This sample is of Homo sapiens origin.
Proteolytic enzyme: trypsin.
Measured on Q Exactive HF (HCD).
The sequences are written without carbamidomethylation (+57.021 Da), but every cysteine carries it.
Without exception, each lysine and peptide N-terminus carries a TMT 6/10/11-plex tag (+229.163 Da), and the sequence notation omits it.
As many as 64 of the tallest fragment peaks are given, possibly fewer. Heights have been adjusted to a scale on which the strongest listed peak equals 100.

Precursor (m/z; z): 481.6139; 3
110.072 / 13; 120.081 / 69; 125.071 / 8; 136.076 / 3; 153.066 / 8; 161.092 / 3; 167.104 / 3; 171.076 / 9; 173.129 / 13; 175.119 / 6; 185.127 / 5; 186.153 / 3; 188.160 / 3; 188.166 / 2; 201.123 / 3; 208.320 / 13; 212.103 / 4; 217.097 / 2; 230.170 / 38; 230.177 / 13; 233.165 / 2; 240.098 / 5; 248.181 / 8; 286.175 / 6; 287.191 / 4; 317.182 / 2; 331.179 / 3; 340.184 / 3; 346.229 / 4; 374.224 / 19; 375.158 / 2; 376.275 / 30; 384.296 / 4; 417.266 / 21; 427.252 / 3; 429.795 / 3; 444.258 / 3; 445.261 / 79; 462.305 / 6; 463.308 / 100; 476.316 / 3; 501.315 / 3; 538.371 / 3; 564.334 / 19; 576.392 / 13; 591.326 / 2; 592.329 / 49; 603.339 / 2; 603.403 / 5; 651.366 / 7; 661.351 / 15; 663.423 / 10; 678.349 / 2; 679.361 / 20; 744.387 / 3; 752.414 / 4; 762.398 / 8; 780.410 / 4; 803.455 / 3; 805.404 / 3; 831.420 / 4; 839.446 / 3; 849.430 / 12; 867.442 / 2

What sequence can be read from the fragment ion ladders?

At charge 3+, a precursor m/z of 481.6139 gives a neutral mass of 1441.820 Da.

The y series goes from the C-terminus, and its starting value is water plus a proton (19.018):
y1 376.275: +357.257 = K(+229.16)
y2 463.308: +87.033 = S
y3 576.392: +113.084 = L/I
y4 663.423: +87.031 = S
Final y -> MH+: 779.40 = a gap (residues unknown)

b ladder (N-terminus first), start = proton (1.007):
b1 287.191: +286.184 = G with the terminal +229.16
b2 374.224: +87.033 = S
b3 445.261: +71.037 = A
b4 592.329: +147.068 = F
b5 679.361: +87.032 = S
b6 780.410: +101.049 = T
b7 867.442: +87.032 = S
Interval from the last b ion to the full peptide (MH+ less H2O): 557.37 = a gap (residues unknown)

The spectrum is assigned to GSAFSTSISK, calculated mass 1441.818 Da. The ladders do not distinguish L from I.

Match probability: 0.99
Ions assigned:
m/z 120.081: F immonium
m/z 173.129: SI-CO internal
m/z 201.123: SI internal
m/z 230.170: intact tag
m/z 287.191: b1
m/z 346.229: a2
m/z 374.224: b2
m/z 376.275: y1
m/z 417.266: a3
m/z 427.252: b3-H2O
m/z 445.261: b3
m/z 463.308: y2
m/z 564.334: a4
m/z 576.392: y3
m/z 592.329: b4
m/z 651.366: a5
m/z 661.351: b5-H2O
m/z 663.423: y4
m/z 679.361: b5
m/z 752.414: a6
m/z 762.398: b6-H2O
m/z 780.410: b6
m/z 839.446: a7
m/z 849.430: b7-H2O
m/z 867.442: b7